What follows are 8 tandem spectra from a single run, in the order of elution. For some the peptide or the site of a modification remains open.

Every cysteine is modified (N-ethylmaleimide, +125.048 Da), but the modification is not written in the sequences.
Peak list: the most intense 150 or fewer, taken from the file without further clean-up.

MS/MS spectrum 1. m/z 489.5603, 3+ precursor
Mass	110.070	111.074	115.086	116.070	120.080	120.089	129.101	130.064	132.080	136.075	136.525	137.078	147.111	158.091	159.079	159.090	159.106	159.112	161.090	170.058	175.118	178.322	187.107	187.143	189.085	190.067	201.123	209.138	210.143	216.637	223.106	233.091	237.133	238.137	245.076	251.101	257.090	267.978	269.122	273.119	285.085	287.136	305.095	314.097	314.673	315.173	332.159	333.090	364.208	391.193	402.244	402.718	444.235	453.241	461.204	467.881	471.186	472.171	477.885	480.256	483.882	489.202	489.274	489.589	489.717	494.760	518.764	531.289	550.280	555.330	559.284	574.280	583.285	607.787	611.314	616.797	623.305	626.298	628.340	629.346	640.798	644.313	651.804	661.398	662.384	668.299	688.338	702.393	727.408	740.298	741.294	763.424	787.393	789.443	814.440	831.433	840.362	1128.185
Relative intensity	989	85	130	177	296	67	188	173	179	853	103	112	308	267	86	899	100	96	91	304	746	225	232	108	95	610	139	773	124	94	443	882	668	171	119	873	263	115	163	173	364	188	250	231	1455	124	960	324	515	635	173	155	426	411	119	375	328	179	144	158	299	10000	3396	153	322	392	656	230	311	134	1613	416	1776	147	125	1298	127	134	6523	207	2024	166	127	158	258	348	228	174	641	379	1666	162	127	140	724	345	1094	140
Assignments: 175.118 = y1 +R, 216.637 = y3 2+ +TR, 402.718 = y7 2+, 453.241 = y8 2+ +T, 518.764 = y9 2+ +M, 583.285 = y10 2+ +E, 640.798 = y11 2+ +D, 158.091 = y1-NH3, 688.338 = y6-NH3, 444.235 = y8-H2O 2+, 574.280 = y10-H2O 2+, 483.882 = parent-NH3 3+, 461.204 = EMTV internal, 159.090 = imm(W)
Plausible peptides:
1) WDEMTVGSETRR (very strong)

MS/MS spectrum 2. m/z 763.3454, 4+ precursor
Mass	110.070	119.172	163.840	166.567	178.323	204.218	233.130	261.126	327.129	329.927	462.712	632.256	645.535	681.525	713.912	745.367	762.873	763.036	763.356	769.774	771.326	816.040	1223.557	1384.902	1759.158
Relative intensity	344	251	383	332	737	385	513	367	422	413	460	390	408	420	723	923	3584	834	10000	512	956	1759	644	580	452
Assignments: 771.326 = y7, 1223.557 = y24 2+, 816.040 = y24 3+, 261.126 = b2 +M[+15.9949]L, 233.130 = a2, 110.070 = imm(H)
Plausible peptides:
1) M[+15.9949]LDGTAPAVEEGQVHGPSIESSAGGEEDHK (weak)

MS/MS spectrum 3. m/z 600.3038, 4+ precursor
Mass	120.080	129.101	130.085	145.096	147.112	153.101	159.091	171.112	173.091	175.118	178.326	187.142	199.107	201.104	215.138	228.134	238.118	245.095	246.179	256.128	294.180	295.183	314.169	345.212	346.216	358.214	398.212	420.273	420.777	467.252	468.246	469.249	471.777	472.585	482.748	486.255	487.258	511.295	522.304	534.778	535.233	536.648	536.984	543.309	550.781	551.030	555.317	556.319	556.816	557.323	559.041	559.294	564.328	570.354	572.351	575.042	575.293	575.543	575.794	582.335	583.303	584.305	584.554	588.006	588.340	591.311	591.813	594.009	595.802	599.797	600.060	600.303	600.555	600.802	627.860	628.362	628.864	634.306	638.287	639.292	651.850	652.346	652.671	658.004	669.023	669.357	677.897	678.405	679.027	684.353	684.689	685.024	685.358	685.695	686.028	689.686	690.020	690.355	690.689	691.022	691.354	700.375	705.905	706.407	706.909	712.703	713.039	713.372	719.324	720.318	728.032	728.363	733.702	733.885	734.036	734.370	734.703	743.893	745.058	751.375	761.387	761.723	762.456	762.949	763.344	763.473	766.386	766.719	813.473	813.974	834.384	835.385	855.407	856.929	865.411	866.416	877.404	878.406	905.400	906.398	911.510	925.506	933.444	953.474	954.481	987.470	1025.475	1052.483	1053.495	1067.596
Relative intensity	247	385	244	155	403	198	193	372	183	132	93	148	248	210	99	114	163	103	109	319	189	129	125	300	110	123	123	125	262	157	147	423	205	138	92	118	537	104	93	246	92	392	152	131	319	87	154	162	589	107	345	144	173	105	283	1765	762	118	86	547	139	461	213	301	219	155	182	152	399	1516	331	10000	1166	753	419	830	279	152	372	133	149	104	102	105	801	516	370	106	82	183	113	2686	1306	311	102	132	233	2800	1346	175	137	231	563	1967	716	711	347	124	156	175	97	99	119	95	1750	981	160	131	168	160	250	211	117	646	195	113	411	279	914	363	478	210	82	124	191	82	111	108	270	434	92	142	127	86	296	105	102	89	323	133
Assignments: 175.118 = y1 +R, 471.777 = y8 2+, 522.304 = y9 2+ +T, 651.850 = y12 2+ +GAM, 700.375 = y13 2+ +P, 467.252 = y13 3+, 743.893 = y14 2+ +S, 856.929 = y16 2+ +PE, 652.671 = y18 3+ +SR, 685.024 = y19 3+ +P, 734.036 = y20 3+ +M[+15.9949], 550.781 = y20 4+, 766.386 = y21 3+ +P, 575.042 = y21 4+, 199.107 = b2 +TP, 877.404 = b17 2+, 720.318 = b14-NH3 2+, 171.112 = a2, 584.305 = parent-CH4SO 4+, 595.802 = parent-H2O 4+, 600.303 = parent 4+, 551.030 = y20 4+ isotope, 575.293 = y21 4+ isotope, 575.543 = y21 4+ 2nd isotope, 575.794 = y21 4+ 3rd isotope, 584.554 = parent-CH4SO 4+ isotope, 600.555 = parent 4+ isotope, 600.802 = parent 4+ 2nd isotope, 652.346 = y12 2+ isotope, 685.358 = y19 3+ isotope, 685.695 = y19 3+ 2nd isotope, 686.028 = y19 3+ 3rd isotope, 734.370 = y20 3+ isotope, 734.703 = y20 3+ 2nd isotope, 766.719 = y21 3+ isotope
Plausible peptides:
1) TPM[+15.9949]PSRPESPGAMTPSINSLRR (very strong)

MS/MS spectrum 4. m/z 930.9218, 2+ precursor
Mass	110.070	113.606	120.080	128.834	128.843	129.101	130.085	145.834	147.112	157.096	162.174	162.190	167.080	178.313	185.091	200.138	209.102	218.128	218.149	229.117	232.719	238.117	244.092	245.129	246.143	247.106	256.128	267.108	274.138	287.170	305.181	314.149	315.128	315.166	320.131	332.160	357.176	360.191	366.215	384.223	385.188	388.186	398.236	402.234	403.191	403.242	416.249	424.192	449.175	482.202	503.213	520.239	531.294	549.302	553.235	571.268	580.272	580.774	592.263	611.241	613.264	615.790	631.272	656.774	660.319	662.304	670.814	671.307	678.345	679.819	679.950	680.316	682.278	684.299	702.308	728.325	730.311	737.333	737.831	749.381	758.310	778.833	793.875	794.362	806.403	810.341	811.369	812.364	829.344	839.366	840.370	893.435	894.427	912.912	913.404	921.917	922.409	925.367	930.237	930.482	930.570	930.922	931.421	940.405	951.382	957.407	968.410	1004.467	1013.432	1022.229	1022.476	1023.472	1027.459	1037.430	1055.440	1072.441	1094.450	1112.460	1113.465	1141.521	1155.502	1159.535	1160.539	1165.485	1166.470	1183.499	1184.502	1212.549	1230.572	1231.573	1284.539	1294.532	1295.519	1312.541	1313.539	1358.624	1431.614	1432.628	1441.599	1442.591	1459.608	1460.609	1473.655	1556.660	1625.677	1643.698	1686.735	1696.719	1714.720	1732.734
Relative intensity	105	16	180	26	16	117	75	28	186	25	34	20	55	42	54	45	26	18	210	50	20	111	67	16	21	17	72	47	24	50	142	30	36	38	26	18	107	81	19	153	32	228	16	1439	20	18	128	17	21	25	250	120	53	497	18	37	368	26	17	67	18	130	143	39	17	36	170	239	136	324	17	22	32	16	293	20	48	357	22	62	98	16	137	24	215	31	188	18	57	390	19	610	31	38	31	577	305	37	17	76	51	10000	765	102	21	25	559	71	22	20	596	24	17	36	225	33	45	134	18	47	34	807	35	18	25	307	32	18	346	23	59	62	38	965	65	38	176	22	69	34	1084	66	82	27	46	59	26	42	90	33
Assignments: 147.112 = y1 +K, 218.149 = y2 +A, 305.181 = y3 +S, 402.234 = y4 +P, 549.302 = y5 +F, 678.345 = y6 +E, 749.381 = y7 +A, 806.403 = y8 +G, 893.435 = y9 +S, 1022.476 = y10 +E, 1159.535 = y11 +H, 580.272 = y11 2+, 1230.572 = y12 +A, 615.790 = y12 2+, 1358.624 = y13 +Q, 679.819 = y13 2+, 1473.655 = y14 +D, 737.333 = y14 2+, 793.875 = y15 2+ +I, 388.186 = b3 +[-17.0265]-QYI, 503.213 = b4 +D, 631.272 = b5 +Q, 702.308 = b6 +A, 839.366 = b7 +H, 968.410 = b8 +E, 1055.440 = b9 +S, 1112.460 = b10 +G, 1183.499 = b11 +A, 1312.541 = b12 +E, 656.774 = b12 2+, 1459.608 = b13 +F, 730.311 = b13 2+, 1556.660 = b14 +P, 778.833 = b14 2+, 1643.698 = b15 +S, 1714.720 = b16 +A, 129.101 = y1-H2O, 130.085 = y1-NH3, 200.138 = y2-H2O, 287.170 = y3-H2O, 384.223 = y4-H2O, 531.294 = y5-H2O, 1004.467 = y10-H2O, 1141.521 = y11-H2O, 571.268 = y11-H2O 2+, 670.814 = y13-H2O 2+, 671.307 = y13-NH3 2+, 728.325 = y14-H2O 2+, 613.264 = b5-H2O, 684.299 = b6-H2O, 951.382 = b8-NH3, 1037.430 = b9-H2O, 1094.450 = b10-H2O, 1165.485 = b11-H2O, 1166.470 = b11-NH3, 1294.532 = b12-H2O, 1295.519 = b12-NH3, 1441.599 = b13-H2O, 1625.677 = b15-H2O, 1696.719 = b16-H2O, 247.106 = a2, 360.191 = a3, 811.369 = a7, 1155.502 = a11, 1284.539 = a12, 1431.614 = a13, 1686.735 = a16, 921.917 = parent-H2O 2+, 930.922 = parent 2+, 157.096 = PS-CO internal, 167.080 = PS-H2O internal, 185.091 = PS internal, 209.102 = AH internal, 229.117 = ID internal, 238.117 = PSA-H2O internal, 244.092 = DQ internal, 245.129 = FP internal, 256.128 = PSA internal, 267.108 = HE internal, 314.149 = FPS-H2O internal, 315.128 = DQA internal, 332.160 = FPS internal, 357.176 = IDQ internal, 520.239 = YIDQ internal, 110.070 = imm(H), 120.080 = imm(F), 580.774 = y11 2+ isotope, 680.316 = y13 2+ isotope, 737.831 = y14 2+ isotope, 840.370 = b7 isotope, 931.421 = parent 2+ isotope, 1023.472 = y10 isotope, 1113.465 = b10 isotope, 1160.539 = y11 isotope, 1184.502 = b11 isotope, 1231.573 = y12 isotope, 1313.539 = b12 isotope, 1432.628 = a13 isotope, 1442.591 = b13-H2O isotope, 1460.609 = b13 isotope
Plausible peptides:
1) [-17.0265]-QYIDQAHESGAEFPSAK (very strong)

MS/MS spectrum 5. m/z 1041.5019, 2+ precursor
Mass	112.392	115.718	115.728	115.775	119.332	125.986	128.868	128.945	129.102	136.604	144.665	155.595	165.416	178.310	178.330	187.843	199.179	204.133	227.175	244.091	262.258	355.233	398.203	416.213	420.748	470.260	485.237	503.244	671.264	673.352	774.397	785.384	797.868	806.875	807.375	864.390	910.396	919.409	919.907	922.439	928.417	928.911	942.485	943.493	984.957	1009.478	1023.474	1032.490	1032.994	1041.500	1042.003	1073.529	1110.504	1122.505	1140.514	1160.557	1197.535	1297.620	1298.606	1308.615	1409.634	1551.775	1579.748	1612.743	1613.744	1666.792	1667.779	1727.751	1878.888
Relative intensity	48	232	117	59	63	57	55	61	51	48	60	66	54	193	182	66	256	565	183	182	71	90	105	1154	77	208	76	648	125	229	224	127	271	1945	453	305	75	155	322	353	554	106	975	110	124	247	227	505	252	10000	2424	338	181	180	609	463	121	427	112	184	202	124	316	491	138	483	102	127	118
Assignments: 204.133 = y2 +GK, 416.213 = y4 +PD, 503.244 = y5 +S, 673.352 = y7 +GL, 774.397 = y8 +T, 942.485 = y10 +PA, 1073.529 = y11 +M, 1160.557 = y12 +S, 1297.620 = y13 +H, 1612.743 = y16 +PSM, 806.875 = y16 2+, 1727.751 = y17 +D, 864.390 = y17 2+, 928.417 = y18 2+ +Q, 984.957 = y19 2+ +I, 227.175 = b2 +LI, 355.233 = b3 +Q, 470.260 = b4 +D, 785.384 = b7 +PSM, 922.439 = b8 +H, 1009.478 = b9 +S, 1140.514 = b10 +M, 1308.615 = b12 +PA, 1579.748 = b15 +TGL, 1666.792 = b16 +S, 1878.888 = b18 +PD, 129.102 = y1-H2O, 398.203 = y4-H2O, 485.237 = y5-H2O, 797.868 = y16-H2O 2+, 919.409 = y18-H2O 2+, 919.907 = y18-NH3 2+, 1122.505 = b10-H2O, 199.179 = a2, 1032.490 = parent-H2O 2+, 1041.500 = parent 2+, 244.091 = QD internal, 671.264 = PSMHSM internal, 807.375 = y16 2+ isotope, 943.493 = y10 isotope, 1032.994 = parent-H2O 2+ isotope, 1042.003 = parent 2+ isotope, 1613.744 = y16 isotope
Plausible peptides:
1) LIQDPSMHSMPATGLSPDGK (very strong)

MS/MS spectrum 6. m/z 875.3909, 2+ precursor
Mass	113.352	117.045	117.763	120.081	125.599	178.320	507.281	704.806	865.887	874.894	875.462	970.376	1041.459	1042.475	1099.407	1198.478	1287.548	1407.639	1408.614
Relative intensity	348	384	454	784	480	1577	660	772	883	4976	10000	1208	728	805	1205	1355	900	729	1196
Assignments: 970.376 = y8, 1099.407 = y9 +E, 1198.478 = y10 +V, 1408.614 = y12 +PI, 704.806 = y12 2+, 1042.475 = b9
Plausible peptides:
1) VQNPIVEM[+15.9949]DGDEMTR (weak)
2) VQNPIVEMDGDEM[+15.9949]TR (weak)

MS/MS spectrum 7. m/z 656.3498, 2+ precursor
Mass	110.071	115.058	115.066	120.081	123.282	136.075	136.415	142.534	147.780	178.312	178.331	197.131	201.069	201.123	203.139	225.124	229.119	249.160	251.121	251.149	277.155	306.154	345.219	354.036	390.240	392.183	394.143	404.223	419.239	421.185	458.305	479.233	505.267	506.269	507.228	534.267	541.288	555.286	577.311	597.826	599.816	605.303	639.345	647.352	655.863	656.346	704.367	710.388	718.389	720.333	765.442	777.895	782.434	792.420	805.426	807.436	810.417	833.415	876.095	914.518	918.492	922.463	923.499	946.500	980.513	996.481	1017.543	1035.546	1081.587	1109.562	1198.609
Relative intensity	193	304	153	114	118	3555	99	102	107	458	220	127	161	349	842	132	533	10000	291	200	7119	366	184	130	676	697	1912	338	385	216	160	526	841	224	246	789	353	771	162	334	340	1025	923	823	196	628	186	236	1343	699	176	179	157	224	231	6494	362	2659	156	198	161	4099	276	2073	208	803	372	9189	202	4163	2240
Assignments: none made
Plausible peptides: unidentified

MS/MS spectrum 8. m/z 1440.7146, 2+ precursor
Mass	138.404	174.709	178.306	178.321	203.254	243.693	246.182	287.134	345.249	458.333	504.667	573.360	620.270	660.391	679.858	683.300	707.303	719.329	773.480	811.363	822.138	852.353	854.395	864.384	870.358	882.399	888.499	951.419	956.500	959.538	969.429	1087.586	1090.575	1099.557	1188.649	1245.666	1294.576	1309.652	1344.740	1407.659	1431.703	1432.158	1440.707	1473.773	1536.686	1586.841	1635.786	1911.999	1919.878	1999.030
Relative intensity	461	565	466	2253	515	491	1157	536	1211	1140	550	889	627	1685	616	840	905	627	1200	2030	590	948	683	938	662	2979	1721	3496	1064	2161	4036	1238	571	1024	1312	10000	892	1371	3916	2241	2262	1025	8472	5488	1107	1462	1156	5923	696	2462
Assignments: 246.182 = y2 +VK, 345.249 = y3 +V, 458.333 = y4 +L, 573.360 = y5 +D, 660.391 = y6 +S, 773.480 = y7 +L, 888.499 = y8 +D, 959.538 = y9 +A, 1087.586 = y10 +Q, 1188.649 = y11 +T, 1245.666 = y12 +G, 1344.740 = y13 +V, 1473.773 = y14 +E, 1586.841 = y15 +I, 1911.999 = y18 +PNN, 956.500 = y18 2+, 1999.030 = y19 +S, 1099.557 = y21 2+ +QA, 1309.652 = y25 2+, 683.300 = b6, 811.363 = b7 +Q, 882.399 = b8 +A, 969.429 = b9 +S, 1294.576 = b12 +PNN, 1407.659 = b13 +I, 1536.686 = b14 +E, 1635.786 = b15 +V, 1090.575 = y21-H2O 2+, 864.384 = b8-H2O, 951.419 = b9-H2O, 1431.703 = parent-H2O 2+, 1440.707 = parent 2+, 287.134 = QAS internal
Plausible peptides:
1) YVGSFEQASPNNIEVGTQADLSDLVVK (very strong)

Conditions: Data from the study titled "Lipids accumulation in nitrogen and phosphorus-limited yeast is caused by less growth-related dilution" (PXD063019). Species listed for the study: Yarrowia lipolytica and Rhodotorula toruloides. Conditions of this sample: strain: IFO0880; material: cells; method: label-free data-dependent acquisition, Orbitrap Fusion Lumos. Peptides were generated by digestion with trypsin. Fragmentation used: HCD.